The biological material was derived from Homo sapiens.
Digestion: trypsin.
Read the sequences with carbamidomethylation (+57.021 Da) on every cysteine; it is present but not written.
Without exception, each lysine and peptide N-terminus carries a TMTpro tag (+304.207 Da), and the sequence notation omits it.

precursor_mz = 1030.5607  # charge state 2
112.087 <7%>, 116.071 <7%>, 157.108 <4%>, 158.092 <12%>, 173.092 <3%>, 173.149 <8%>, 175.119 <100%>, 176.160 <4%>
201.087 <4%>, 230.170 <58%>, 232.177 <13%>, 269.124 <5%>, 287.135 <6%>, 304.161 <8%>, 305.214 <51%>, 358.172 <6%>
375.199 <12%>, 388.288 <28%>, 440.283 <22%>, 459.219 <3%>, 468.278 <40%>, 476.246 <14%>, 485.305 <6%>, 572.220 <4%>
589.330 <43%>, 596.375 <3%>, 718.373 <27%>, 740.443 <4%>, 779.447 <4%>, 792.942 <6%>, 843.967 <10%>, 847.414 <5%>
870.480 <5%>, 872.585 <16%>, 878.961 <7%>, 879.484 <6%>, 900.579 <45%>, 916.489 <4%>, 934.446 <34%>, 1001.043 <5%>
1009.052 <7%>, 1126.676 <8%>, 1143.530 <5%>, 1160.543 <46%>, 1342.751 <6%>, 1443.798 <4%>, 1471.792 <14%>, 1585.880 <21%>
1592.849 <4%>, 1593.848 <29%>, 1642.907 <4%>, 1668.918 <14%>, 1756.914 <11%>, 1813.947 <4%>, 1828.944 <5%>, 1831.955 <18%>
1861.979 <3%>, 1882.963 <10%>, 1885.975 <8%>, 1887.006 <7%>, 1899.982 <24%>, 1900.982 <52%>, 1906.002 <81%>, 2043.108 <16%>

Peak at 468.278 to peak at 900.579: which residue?
The gap amounts to 432.301; the matching residue is lysine (K) with a TMTpro tag at residue mass 432.302.

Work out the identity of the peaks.
175.119 = y1; 305.214 = cleaved tag; 1160.543 = y10; 900.579 = b2; 589.330 = y5; 468.278 = b1; 934.446 = y8; 718.373 = y6; 440.283 = a1; 872.585 = a2; 476.246 = y4; 1471.792 = b7; 375.199 = y3; 158.092 = y1-NH3; 1126.676 = b4; 304.161 = y2; 112.087 = R-NH3 immonium; 1342.751 = b6; 358.172 = y3-NH3; 792.942 = b8²⁺; 287.135 = y2-NH3; 847.414 = y7; 201.087 = internal-AE; 157.108 = y1-H2O; 1443.798 = a7; 572.220 = internal-PESEE; 1592.849 = y11; 173.092 = internal-TA; 459.219 = y4-NH3

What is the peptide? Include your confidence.
YKPESEELTAER
Conf.: very strong, 99%